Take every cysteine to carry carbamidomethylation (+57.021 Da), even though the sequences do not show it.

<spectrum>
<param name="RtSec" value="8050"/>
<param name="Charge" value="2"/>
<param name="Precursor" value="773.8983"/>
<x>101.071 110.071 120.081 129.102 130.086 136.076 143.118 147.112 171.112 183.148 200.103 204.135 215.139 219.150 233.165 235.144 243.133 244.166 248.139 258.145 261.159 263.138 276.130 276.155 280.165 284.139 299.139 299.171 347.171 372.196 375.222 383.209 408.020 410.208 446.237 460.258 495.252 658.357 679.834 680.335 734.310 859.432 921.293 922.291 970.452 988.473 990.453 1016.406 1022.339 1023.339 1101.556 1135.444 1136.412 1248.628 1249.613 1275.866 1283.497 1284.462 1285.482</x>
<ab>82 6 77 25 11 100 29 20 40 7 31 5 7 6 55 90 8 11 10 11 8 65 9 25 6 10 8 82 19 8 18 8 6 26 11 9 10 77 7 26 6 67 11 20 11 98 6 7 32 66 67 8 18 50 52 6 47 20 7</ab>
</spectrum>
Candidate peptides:
  VAQFLESNPWVEK (confidence 0.99)
Modifications: none | Formula: C72H107N17O21 | Intensity explained: 59% | Bond coverage: 9 of 12 | From protein: Cystathionine gamma-lyase (CTH, P32929) | Protein's organism: Homo sapiens | Measured neutral mass: 1545.782 Da
Fragment annotation: 988.473 y8 | 299.171 b3 | 101.071 Imm-Q | 658.357 y5 | 120.081 Imm-F | 859.432 y7 | 1101.556 y9 | 233.165 internal FL-CO | 1248.628 y10 | 171.112 b2 | 200.103 internal AQ | 143.118 a2 | 680.335 y11-NH3 2+ | 129.102 y1-H2O | 276.155 y2 | 147.112 y1 | 347.171 internal AQF | 375.222 y3 | 970.452 y8-H2O | 258.145 y2-H2O | 446.237 b4 | 130.086 y1-NH3 | 284.139 internal PW | 383.209 internal PWV | 261.159 internal FL | 243.133 internal LE | 679.834 y11-H2O 2+ | 215.139 internal LE-CO

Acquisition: Sample from Homo sapiens. Conditions of this sample: method: Q Exactive, LC-MS/MS. Peptide fragmentation: HCD.